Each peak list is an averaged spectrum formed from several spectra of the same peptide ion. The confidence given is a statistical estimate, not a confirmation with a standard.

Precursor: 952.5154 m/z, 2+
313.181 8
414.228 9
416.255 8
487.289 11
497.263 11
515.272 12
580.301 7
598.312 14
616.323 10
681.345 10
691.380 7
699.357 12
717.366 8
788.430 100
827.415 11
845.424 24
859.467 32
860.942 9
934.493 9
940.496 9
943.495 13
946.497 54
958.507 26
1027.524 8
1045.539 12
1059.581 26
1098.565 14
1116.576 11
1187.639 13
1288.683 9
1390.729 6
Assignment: LAQTTTTQLSAPGFAGAIR (confidence 99%)
Modifications: none | Molecular formula: C83H138N24O27 | Backbone bonds with an ion: 12 of 18
What each peak is:
y8 788.430
y10 946.497
y9 859.467
b9 958.507
y11 1059.581
b8 845.424
b6-18 598.312
b11-18 1098.565
p-18^2 943.495
y12 1187.639
b7-18 699.357
b5 515.272
b10 1045.539
b5-18 497.263
b11 1116.576
y5 487.289
b8-18 827.415
b6 616.323
y13 1288.683
b4 414.228
b9-18 940.496
y4 416.255
b3 313.181
b7 717.366
b10-18 1027.524
y7 691.380

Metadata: Organism(s): Zea mays. Which fragmentation method? CID.